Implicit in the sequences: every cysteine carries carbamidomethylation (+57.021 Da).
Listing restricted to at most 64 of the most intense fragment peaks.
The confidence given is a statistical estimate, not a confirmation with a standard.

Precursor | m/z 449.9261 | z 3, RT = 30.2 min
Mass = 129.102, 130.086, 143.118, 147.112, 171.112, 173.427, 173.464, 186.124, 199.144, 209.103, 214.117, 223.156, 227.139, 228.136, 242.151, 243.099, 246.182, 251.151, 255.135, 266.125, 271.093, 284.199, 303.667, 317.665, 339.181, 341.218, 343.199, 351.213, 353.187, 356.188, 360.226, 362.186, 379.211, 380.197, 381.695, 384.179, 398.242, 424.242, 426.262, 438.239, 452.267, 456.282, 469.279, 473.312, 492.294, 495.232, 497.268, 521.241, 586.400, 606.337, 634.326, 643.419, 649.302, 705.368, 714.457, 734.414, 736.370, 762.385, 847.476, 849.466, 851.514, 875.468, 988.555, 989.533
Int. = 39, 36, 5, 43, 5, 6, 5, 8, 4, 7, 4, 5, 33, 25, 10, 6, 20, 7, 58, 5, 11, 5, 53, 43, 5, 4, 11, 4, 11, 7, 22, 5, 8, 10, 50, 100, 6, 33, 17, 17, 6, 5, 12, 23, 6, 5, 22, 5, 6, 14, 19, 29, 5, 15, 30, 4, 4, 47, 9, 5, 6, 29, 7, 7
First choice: [Delta:H(2)C(2)]-LDELHAGILNVK - probable, 85% / other - unlikely, 15%
Mods: an acetaldehyde adduct on the N-terminus
Calculated monoisotopic mass: 1346.7558 Da
Error: +0.5 ppm
Explained intensity: 80%
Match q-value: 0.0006
Taxon: Fusobacterium nucleatum
Measured neutral mass: 1346.756 Da
Order not fixed by the main ion series: L1-D2
Peak assignments: 147.112 [y1+], 246.182 [y2+], 360.226 [y3+], 473.312 [y4+], 586.400 [y5+], 643.419 [y6+], 714.457 [y7+], 851.514 [y8+], 426.262 [y8++], 255.135 [b2+], 384.179 [b3+], 497.268 [b4+], 634.326 [b5+], 317.665 [b5++], 705.368 [b6+], 353.187 [b6++], 762.385 [b7+], 381.695 [b7++], 875.468 [b8+], 438.239 [b8++], 988.555 [b9+], 129.102 [y1-H2O+], 130.086 [y1-NH3+], 343.199 [y3-NH3+], 456.282 [y4-NH3+], 227.139 [a2+], 356.188 [a3+], 847.476 [a8+], 143.118 [int. GI-CO], 171.112 [int. GI], 209.103 [int. HA], 223.156 [int. LH-CO], 228.136 [int. LN], 242.151 [int. AGI], 251.151 [int. LH], 266.125 [int. HAG], 284.199 [int. GIL], 362.186 [int. ELH-H2O], 379.211 [int. LHAG], 380.197 [int. ELH], 398.242 [int. GILN]

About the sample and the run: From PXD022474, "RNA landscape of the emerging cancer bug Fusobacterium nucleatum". Material from Fusobacterium nucleatum subsp. nucleatum ATCC 23726 was analysed. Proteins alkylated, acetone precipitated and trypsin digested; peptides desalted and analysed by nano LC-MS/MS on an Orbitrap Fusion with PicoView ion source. Sample conditions: strain: ATCC 23726. Proteins were cut into peptides with trypsin. Instrument: Orbitrap Fusion; fragmentation: HCD.